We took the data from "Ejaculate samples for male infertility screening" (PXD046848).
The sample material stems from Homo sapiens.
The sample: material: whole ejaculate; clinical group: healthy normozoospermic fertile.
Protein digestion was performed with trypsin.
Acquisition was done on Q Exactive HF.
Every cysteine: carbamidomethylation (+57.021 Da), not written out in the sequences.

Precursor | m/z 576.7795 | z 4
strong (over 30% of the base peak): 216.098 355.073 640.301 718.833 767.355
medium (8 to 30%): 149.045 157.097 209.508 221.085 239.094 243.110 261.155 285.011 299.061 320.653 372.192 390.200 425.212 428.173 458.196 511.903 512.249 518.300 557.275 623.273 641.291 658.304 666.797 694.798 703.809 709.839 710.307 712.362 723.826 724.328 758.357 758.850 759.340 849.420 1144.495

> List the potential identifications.
SQNQVTIPSQDQEHGHKENK
Match confidence: 99%

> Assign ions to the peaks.
767.355  y13++
718.833  y12++
640.301  b6-H2O
216.098  b2
758.850  y13-NH3++
758.357  y13-H2O++
458.196  b4
243.110  int QN
511.903  y13+++
712.362  y6
261.155  y2
641.291  b6-NH3
658.304  b6
849.420  y7
425.212  y7++
710.307  y12-NH3++
557.275  b5
518.300  y4
372.192  y3-H2O
428.173  int PSQD
666.797  y11-NH3++
390.200  y3

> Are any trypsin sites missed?
It contains 1, located after K17.